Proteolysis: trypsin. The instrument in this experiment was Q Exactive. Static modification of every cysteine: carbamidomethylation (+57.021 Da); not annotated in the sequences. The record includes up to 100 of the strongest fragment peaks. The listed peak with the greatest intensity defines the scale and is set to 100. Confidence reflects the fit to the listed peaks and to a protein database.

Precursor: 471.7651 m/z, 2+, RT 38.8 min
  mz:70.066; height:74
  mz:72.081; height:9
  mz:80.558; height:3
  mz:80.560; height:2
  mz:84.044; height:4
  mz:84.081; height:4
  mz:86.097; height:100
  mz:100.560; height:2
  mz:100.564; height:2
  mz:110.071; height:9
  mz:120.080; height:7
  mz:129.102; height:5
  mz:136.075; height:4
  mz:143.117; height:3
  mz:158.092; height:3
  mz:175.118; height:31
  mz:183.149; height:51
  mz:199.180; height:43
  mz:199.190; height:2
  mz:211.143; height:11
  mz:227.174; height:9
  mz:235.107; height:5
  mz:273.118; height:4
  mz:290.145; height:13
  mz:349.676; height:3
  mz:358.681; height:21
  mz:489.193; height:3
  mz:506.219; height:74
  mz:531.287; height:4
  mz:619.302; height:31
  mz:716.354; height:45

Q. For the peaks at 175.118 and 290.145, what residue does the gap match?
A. The residue matching the gap of 115.027 is aspartate (D), residue mass 115.027.

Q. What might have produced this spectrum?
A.
1) LLPISEDR - 99%

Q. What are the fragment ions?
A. y1 (175.118) | y2 (290.145) | y4 (506.219) | y5 (619.302) | y6 (716.354) | y6 2+ (358.681) | b2 (227.174) | y1-NH3 (158.092) | y2-NH3 (273.118) | y4-NH3 (489.193) | y6-H2O 2+ (349.676) | a2 (199.180) | int LP-CO (183.149) | int LP (211.143) | imm P (70.066) | imm E-H2O (84.044) | imm L/I (86.097)

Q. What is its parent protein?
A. Semaphorin-4A (SEMA4A, Q5EA85), residues 162 to 169.